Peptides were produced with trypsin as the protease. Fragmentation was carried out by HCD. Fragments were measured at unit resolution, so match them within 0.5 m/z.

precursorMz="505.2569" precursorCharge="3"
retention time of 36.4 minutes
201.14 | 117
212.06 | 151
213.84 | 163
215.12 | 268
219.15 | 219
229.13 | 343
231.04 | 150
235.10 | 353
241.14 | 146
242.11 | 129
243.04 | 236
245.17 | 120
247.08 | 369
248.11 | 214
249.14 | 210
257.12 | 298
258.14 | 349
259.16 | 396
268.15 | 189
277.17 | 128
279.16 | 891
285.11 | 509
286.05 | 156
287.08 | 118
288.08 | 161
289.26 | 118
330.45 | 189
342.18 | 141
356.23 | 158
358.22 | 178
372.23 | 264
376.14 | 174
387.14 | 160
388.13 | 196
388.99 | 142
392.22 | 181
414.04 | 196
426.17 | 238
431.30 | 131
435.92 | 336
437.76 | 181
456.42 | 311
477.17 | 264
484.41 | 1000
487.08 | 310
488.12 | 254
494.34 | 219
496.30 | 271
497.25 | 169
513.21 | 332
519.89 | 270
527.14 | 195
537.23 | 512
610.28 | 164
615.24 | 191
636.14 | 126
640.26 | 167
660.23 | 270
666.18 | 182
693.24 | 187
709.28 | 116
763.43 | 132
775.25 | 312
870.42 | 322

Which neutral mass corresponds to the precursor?
1512.749 Da [(m/z − 1.00728) × 3].

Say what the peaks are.
426.17 = y3 +HNR, 513.21 = y4 +S, 660.23 = y5 +F, 775.25 = y6 +D, 388.13 = y6^2, 259.16 = y6^3, 437.76 = y7^2 +V, 494.34 = y8^2 +L, 615.24 = y10^2 +EL, 456.42 = y11^3 +H, 285.11 = b2 +FH, 414.04 = b3 +E, 527.14 = b4 +L, 640.26 = b5 +L, 257.12 = a2 or y4^2

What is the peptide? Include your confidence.
FHELLVDFSHNR
Est. probability: 99%
Lower-ranked matches: none

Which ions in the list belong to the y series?
y3, y4, y5, y6, y7, y8, y10 and y11.

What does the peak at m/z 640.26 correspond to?
mz=640.26; ion=b5; description=the first 5 residues (FHELL), charge 1+